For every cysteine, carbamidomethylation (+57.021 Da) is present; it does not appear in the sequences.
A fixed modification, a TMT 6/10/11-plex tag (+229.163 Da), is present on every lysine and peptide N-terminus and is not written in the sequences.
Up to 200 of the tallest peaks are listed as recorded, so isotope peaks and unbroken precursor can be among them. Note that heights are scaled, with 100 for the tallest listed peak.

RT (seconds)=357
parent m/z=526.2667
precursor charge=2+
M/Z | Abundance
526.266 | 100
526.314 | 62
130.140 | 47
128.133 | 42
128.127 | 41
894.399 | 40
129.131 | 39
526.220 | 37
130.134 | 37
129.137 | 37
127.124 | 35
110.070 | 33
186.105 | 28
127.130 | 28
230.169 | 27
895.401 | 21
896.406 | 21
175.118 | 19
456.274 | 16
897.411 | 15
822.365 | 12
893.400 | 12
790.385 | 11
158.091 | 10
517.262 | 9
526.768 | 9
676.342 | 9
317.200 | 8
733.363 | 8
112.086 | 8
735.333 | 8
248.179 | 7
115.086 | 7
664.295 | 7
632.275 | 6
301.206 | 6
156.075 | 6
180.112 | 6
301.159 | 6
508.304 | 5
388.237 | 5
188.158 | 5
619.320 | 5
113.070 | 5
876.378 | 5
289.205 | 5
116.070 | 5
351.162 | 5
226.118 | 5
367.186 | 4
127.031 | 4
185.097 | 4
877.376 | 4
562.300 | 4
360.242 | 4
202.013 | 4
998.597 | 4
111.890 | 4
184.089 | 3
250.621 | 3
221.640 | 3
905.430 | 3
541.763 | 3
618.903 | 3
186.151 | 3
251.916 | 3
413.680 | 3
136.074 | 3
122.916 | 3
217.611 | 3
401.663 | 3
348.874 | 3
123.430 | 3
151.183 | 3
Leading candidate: SASSGGGGSR, 99%
Modified residues: only the fixed ones; Formula: C37[13C]4H71N14[15N]O17; Calculated mass: 1050.5257 Da; Precursor error: -6.5 ppm; Bonds covered: 8 of 9; Peptide ends: one end was not made by the enzyme
Annotated peaks:
112.086  immonium R-NH3
127.124  reporter ion
127.130  reporter ion
128.127  reporter ion
128.133  reporter ion
129.131  reporter ion
129.137  reporter ion
130.134  reporter ion
130.140  reporter ion
158.091  y1-NH3
175.118  y1
230.169  cleaved tag
289.205  a1
301.159  y3-H2O
317.200  b1
360.242  a2
388.237  b2
517.262  p-H2O(2+)
526.266  p(2+)
526.768  p(2+) M+1
562.300  b4
619.320  b5
664.295  y8
676.342  b6
733.363  b7
735.333  y9
790.385  b8

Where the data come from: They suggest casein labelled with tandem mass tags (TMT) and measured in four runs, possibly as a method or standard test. Proteolysis: trypsin. Fragmentation method: HCD.